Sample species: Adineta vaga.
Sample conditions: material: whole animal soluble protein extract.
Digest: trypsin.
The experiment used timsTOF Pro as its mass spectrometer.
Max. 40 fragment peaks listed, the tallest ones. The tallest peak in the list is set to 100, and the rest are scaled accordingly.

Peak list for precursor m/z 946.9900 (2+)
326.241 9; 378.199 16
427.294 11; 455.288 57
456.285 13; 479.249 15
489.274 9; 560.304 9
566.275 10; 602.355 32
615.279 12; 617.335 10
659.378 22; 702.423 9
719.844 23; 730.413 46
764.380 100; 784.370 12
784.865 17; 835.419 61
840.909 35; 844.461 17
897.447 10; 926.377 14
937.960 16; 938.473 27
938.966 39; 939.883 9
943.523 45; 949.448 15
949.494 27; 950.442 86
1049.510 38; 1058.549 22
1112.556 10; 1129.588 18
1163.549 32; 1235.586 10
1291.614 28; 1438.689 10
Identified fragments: 326.241 (b3+); 378.199 (y4+); 427.294 (a4+); 455.288 (b4+); 479.249 (y5+); 566.275 (y6+); 602.355 (b5+); 659.378 (b6+); 702.423 (a7+); 719.844 (y15++); 730.413 (b7+); 764.380 (y8+); 784.370 (y16++); 784.865 (y16++ M+1); 835.419 (y9+); 840.909 (y17++); 844.461 (b8+); 897.447 (y18++); 938.473 (p-NH3++); 943.523 (b9+); 950.442 (y10+); 1049.510 (y11+); 1058.549 (b10+); 1112.556 (b11-NH3+); 1129.588 (b11+); 1163.549 (y12+); 1291.614 (y14+); 1438.689 (y15+)
Candidate: VLLEFGANVDAPTSTSSGK
Reliability: confident, 99%
PTMs: none
Chemical formula: C82H133N21O30
Bond coverage: 14 of 18
Neutral mass: 1891.965 Da